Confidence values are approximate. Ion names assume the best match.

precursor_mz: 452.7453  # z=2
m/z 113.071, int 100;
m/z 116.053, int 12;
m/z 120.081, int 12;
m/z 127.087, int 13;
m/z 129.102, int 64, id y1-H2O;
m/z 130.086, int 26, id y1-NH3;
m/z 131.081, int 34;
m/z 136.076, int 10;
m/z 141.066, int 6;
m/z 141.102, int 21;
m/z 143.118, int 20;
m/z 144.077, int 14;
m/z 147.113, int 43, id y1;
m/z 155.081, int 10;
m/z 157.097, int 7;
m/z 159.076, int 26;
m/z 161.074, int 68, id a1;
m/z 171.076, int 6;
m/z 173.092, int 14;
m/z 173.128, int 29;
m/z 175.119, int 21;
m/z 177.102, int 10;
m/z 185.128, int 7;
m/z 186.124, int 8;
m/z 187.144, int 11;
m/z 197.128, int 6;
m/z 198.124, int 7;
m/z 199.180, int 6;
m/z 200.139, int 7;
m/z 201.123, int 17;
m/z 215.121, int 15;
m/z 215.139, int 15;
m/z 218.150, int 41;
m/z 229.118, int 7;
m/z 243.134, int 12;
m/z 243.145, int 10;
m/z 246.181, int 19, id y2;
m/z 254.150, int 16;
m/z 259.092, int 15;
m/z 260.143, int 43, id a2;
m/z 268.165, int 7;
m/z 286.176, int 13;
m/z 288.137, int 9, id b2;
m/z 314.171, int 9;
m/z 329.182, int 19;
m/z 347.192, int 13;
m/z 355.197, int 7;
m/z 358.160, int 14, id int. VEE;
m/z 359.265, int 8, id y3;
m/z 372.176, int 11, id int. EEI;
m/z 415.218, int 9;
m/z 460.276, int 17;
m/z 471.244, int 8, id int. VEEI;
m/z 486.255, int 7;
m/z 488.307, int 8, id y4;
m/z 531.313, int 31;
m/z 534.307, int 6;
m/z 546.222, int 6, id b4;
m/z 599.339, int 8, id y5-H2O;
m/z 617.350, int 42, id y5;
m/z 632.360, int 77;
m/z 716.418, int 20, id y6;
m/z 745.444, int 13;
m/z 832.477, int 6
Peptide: (+57.02)-MVEEIVK
Probability correct: 0.80
Not ruled out: M(+57.02)VEEIVK 0.10
Protein's organism: Mus musculus

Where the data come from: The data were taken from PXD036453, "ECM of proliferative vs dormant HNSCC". Species in the dataset: Homo sapiens and Mus musculus. Protease: trypsin. The spectra were recorded on LTQ Orbitrap Velos.